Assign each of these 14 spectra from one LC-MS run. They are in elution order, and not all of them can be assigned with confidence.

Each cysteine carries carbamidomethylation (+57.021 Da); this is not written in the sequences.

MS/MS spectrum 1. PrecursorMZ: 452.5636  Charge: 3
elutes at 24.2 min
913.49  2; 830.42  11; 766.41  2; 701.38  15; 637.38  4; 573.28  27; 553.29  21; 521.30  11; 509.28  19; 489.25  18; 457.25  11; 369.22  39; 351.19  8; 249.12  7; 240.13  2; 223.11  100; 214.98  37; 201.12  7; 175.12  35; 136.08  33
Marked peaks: [(175.12, "y1"), (369.22, "y3"), (573.28, "y5"), (701.38, "y6"), (351.19, "y6++"), (830.42, "y7"), (489.25, "y8++"), (553.29, "y9++"), (509.28, "y5-CH4SO"), (637.38, "y6-CH4SO"), (913.49, "y8-CH4SO"), (457.25, "y8-CH4SO++"), (521.30, "y9-CH4SO++"), (223.11, "a2"), (136.08, "Y immonium")]
Best hit: SYKFQ(deam)KGM(ox)PPR (99%)

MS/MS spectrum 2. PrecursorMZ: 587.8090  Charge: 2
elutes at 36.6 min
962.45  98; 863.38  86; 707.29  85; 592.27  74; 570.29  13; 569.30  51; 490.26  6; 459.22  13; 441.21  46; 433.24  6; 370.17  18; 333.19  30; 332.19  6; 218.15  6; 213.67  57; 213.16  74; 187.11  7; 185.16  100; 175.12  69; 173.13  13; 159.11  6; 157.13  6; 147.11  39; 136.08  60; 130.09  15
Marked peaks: [(175.12, "y1"), (333.19, "y3"), (592.27, "y6"), (707.29, "y7"), (863.38, "y9"), (962.45, "y10"), (213.16, "b2"), (185.16, "a2")]
Best hit: IVVGVDGSDSAR (99%)

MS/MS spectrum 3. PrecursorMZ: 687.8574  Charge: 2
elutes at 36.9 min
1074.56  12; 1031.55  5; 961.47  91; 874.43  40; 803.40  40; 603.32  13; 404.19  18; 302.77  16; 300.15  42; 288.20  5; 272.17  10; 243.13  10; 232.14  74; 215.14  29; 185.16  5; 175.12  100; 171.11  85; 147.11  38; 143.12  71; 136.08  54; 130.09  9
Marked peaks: [(175.12, "y1"), (232.14, "y2"), (404.19, "y4"), (603.32, "y6"), (803.40, "y8"), (874.43, "y9"), (961.47, "y10"), (1074.56, "y11"), (171.11, "b2"), (300.15, "b3"), (143.12, "a2"), (215.14, "int. LE-CO"), (243.13, "int. LE")]
Best hit: GLELSAAEAKGDGR selected as M+1 (99%)

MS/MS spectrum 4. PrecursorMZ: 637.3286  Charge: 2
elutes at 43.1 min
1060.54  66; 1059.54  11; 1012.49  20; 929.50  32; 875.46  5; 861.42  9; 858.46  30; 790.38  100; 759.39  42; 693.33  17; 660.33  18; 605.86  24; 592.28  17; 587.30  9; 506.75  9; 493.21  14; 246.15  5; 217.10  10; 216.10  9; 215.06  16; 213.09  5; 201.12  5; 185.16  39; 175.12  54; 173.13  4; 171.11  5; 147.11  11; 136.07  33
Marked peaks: [(175.12, "y1"), (246.15, "y2"), (660.33, "y6"), (759.39, "y7"), (858.46, "y8"), (929.50, "y9"), (216.10, "b3")]
Best hit: SGAEAVVN(deam)EAVAR (85%)

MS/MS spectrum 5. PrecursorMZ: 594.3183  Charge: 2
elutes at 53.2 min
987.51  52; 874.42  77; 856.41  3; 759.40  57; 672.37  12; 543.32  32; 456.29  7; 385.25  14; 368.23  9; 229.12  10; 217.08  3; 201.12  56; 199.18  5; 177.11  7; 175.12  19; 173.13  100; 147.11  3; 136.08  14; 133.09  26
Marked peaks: [(175.12, "y1"), (385.25, "y3"), (456.29, "y4"), (543.32, "y5"), (672.37, "y6"), (759.40, "y7"), (874.42, "y8"), (987.51, "y9"), (201.12, "b2"), (368.23, "y3-NH3"), (856.41, "y8-H2O"), (173.13, "a2"), (217.08, "int. SE"), (229.12, "int. LD")]
Best hit: SLLDSESAPLR (99%)

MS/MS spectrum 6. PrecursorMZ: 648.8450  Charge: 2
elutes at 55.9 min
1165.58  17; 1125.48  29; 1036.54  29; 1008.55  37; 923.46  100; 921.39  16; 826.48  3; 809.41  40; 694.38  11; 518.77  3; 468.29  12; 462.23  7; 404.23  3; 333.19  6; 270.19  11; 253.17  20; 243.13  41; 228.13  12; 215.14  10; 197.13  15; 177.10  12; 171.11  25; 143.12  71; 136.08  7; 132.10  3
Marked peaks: [(132.10, "y1"), (270.19, "b2"), (468.29, "b4"), (694.38, "b6"), (809.41, "b7"), (923.46, "b8"), (462.23, "b8++"), (1036.54, "b9"), (518.77, "b9++"), (1165.58, "b10"), (243.13, "y2-H2O"), (253.17, "b2-NH3"), (1008.55, "a9"), (228.13, "int. NL")]
Best hit: LRPTPEDNLEI (99%)

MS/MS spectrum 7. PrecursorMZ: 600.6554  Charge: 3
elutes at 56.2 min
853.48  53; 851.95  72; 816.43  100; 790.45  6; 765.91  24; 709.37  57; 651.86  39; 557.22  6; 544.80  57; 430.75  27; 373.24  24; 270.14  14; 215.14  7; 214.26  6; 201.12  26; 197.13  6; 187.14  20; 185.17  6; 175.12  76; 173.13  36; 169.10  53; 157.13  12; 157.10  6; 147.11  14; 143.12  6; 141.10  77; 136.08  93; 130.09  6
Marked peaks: [(175.12, "y1"), (373.24, "y6++"), (430.75, "y7++"), (544.80, "y9++"), (651.86, "y11++"), (709.37, "y12++"), (765.91, "y13++"), (816.43, "y14++"), (851.95, "y15++"), (169.10, "b2"), (270.14, "b3"), (141.10, "a2"), (173.13, "int. TV-CO"), (187.14, "int. TI-CO"), (197.13, "int. TI-H2O"), (201.12, "int. TV"), (215.14, "int. TI")]
Best hit: PATIDVDVEDRTLTVR (99%)

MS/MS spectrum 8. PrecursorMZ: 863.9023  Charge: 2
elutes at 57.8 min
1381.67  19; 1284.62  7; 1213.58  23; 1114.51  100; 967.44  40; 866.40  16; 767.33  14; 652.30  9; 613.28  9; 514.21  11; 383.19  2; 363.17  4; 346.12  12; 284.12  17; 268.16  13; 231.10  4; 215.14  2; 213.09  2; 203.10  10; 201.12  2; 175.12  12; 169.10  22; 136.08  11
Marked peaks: [(175.12, "y1"), (652.30, "y5"), (767.33, "y6"), (866.40, "y7"), (967.44, "y8"), (1114.51, "y9"), (1213.58, "y10"), (1284.62, "y11"), (1381.67, "y12"), (231.10, "b2"), (346.12, "b3"), (514.21, "b5"), (613.28, "b6"), (213.09, "b2-H2O"), (203.10, "a2"), (169.10, "int. PA"), (201.12, "int. TV"), (268.16, "int. PAV"), (284.12, "int. DPA"), (383.19, "int. DPAV"), (136.08, "Y immonium")]
Best hit: TEDPAVFTVN(deam)YQGER (95%)

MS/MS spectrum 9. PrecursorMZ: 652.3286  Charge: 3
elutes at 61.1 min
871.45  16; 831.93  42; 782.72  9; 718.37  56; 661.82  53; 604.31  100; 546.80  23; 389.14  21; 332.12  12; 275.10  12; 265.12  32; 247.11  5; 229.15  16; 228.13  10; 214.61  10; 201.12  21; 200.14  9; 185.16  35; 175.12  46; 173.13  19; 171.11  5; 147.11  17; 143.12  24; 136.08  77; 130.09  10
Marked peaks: [(175.12, "y1"), (546.80, "y10++"), (604.31, "y11++"), (661.82, "y12++"), (718.37, "y13++"), (831.93, "y16++"), (275.10, "b2-H2O"), (332.12, "b3-H2O"), (389.14, "b4-H2O"), (265.12, "a2"), (143.12, "int. GL-CO"), (171.11, "int. GL"), (200.14, "int. VQ-CO"), (228.13, "int. VQ"), (136.08, "Y immonium")]
Best hit: EYGGLLDN(deam)RSFGGVQVSR (80%) / EYGGLLDNRSFGGVQ(deam)VSR (5%)

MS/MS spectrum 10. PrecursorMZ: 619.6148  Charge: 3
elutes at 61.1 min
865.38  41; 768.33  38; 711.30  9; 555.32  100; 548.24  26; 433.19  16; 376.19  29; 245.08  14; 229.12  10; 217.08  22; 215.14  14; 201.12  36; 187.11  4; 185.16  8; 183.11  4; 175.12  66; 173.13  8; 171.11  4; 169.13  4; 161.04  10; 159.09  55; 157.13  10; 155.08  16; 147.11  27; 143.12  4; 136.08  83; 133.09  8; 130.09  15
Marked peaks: [(175.12, "y1"), (376.19, "y3"), (548.24, "y5"), (711.30, "y6"), (768.33, "y7"), (865.38, "y8"), (433.19, "y8++"), (245.08, "b2"), (217.08, "a2"), (155.08, "int. PG"), (136.08, "Y immonium"), (159.09, "W immonium")]
Best hit: DEN(deam)GKFLWPGYGDNSR selected as M+1 (90%)

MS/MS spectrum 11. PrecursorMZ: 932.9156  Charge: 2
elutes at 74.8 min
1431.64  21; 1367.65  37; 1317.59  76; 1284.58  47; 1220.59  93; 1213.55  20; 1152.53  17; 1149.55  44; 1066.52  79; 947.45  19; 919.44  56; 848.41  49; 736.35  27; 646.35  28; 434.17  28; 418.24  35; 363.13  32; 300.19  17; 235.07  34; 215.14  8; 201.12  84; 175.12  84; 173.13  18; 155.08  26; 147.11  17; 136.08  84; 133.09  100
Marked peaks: [(175.12, "y1"), (1213.55, "y11"), (1284.58, "y12"), (1431.64, "y13"), (235.07, "b2"), (363.13, "b3"), (434.17, "b4")]
Best hit: SM(ox)QAFAMFASDLDSATR (90%)

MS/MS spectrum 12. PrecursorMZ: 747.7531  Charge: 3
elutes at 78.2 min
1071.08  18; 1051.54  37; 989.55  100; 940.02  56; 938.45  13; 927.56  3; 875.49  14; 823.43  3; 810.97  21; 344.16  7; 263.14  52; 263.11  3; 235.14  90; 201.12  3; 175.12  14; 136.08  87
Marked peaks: [(175.12, "y1"), (927.56, "y8"), (810.97, "y14++"), (875.49, "y15++"), (940.02, "y16++"), (989.55, "y17++"), (1071.08, "y18++"), (263.14, "b2"), (235.14, "a2"), (136.08, "Y immonium")]
Best hit: VYVEELRPTPEGNLEIILR selected as M+1 (90%)

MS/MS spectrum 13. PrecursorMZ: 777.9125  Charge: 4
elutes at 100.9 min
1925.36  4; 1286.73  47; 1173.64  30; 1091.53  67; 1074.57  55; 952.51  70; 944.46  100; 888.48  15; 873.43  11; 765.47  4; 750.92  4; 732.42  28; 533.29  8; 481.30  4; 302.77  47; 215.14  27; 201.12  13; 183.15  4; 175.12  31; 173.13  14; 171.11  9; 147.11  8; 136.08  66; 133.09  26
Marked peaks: [(147.11, "y1"), (732.42, "y7"), (1074.57, "y10"), (1173.64, "y11"), (1286.73, "y12"), (750.92, "y14++"), (888.48, "y16++"), (952.51, "y18++"), (873.43, "b9"), (944.46, "b10"), (1091.53, "b11"), (171.11, "int. GL"), (173.13, "int. VT-CO"), (201.12, "int. VT"), (215.14, "int. LT")]
Best hit: AGLTKTDADAFLGAFQDVLVENVTKGEAVK selected as M+1 (90%)

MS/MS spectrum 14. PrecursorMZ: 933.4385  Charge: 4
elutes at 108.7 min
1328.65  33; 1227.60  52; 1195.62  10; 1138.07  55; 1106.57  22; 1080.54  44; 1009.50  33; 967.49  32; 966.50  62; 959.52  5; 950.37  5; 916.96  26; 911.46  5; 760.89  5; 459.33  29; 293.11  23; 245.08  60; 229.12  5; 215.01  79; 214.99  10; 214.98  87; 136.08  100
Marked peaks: [(459.33, "y4"), (959.52, "y9"), (916.96, "y16++"), (966.50, "y17++"), (1138.07, "y20++"), (950.37, "b8"), (229.12, "int. EV"), (245.08, "int. DE"), (293.11, "int. YE"), (136.08, "Y immonium")]
Best hit: EGYEQDEVDEFLDEVVESMRQLEAENADLKAK selected as M+2 (60%)

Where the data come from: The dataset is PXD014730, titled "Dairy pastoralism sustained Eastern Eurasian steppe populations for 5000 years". Ancient dental calculus from individuals at archaeological sites in the Eastern Eurasian steppe was analysed by shotgun proteomics to detect dietary milk proteins. The aim was to date the onset of ruminant and horse dairying across about 5000 years. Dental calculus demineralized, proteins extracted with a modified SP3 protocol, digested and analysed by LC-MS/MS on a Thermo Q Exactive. Sample details: organism: Homo sapiens (ancient); material: dental calculus; extract: demineralized, SP3 protein extraction. Peptides were generated by digestion with trypsin. The spectra were recorded on Q Exactive.